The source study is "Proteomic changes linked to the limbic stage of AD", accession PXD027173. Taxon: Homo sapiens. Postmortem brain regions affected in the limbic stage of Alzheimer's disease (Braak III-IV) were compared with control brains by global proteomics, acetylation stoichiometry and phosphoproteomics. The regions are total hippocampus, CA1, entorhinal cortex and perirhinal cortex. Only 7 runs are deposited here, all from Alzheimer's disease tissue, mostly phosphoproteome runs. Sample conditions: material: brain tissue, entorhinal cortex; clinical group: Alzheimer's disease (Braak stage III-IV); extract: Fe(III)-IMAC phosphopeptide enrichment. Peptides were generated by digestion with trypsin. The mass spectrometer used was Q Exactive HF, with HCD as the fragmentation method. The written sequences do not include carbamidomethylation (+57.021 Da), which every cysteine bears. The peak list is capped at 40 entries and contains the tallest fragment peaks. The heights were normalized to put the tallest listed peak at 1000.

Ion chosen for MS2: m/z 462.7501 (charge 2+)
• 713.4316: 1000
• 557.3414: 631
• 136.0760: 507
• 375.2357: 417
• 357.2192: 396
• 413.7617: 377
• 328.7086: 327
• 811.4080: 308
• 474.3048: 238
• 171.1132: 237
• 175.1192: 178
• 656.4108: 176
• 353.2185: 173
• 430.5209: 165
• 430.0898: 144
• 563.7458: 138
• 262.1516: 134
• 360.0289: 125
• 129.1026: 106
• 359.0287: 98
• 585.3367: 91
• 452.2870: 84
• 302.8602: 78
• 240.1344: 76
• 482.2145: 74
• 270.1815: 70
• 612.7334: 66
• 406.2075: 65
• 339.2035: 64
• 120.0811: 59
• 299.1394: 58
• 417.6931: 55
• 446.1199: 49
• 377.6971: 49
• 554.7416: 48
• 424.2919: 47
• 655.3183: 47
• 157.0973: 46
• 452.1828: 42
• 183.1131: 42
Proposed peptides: {"IGVT[+79.9663]VLSR": "probable", "LGVT[+79.9663]VLSR": "unlikely"}
Molecular formula: C37H70N11O14P
Precursor error: +1.6 ppm
Share of listed intensity explained: 66%
Precursor neutral mass: 923.486 Da
Marked peaks for the first candidate: [(129.1026, "internal GV-28"), (157.0973, "internal GV"), (171.1132, "b2"), (175.1192, "y1"), (262.1516, "y2"), (270.1815, "b3"), (328.7086, "y6-98^2"), (353.2185, "b4-98"), (375.2357, "y3"), (377.6971, "y6^2"), (406.2075, "y7^2"), (413.7617, "precursor-98^2"), (452.2870, "b5-98"), (474.3048, "y4"), (557.3414, "y5-98"), (655.3183, "y5"), (656.4108, "y6-98"), (713.4316, "y7-98"), (811.4080, "y7")]